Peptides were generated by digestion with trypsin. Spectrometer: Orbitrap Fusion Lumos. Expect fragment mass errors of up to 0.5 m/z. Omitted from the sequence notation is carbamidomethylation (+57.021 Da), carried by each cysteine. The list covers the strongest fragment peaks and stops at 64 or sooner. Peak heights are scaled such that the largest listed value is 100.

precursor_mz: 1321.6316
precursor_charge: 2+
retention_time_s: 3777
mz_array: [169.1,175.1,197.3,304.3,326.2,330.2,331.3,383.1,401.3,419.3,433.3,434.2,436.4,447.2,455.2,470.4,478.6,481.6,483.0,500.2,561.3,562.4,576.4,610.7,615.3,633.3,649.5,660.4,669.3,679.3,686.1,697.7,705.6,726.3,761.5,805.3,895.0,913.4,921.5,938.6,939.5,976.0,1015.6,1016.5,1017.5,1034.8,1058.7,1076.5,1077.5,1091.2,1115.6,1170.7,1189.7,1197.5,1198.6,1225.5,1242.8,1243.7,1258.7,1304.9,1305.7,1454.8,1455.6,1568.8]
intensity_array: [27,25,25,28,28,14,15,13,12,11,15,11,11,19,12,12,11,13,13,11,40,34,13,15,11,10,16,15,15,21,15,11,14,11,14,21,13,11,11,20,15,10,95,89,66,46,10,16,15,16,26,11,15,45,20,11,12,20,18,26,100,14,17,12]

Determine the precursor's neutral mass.
Neutral mass = 2 × (m/z − 1.00728) = 2641.249 Da.

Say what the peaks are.
y1 +R = 175.1; y2 +E = 304.3; y3 +E = 433.3; y4 +K = 561.3; y5 +V = 660.4; y8 +PEE = 1015.6; y10 +QV = 1242.8; y12 +PD = 1454.8; b4 = 447.2; b5 +E = 576.4; b6 +G = 633.3; b8 +AG = 761.5; b3-H2O = 330.2; b6-H2O = 615.3; a4 = 419.3

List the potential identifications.
YSPVEGAGANELPDQVPEEVKEER (90%); else YSPVEGADANALPDQVPEEVKEER (5%)
More than one peptide fits the precursor and some of the fragments.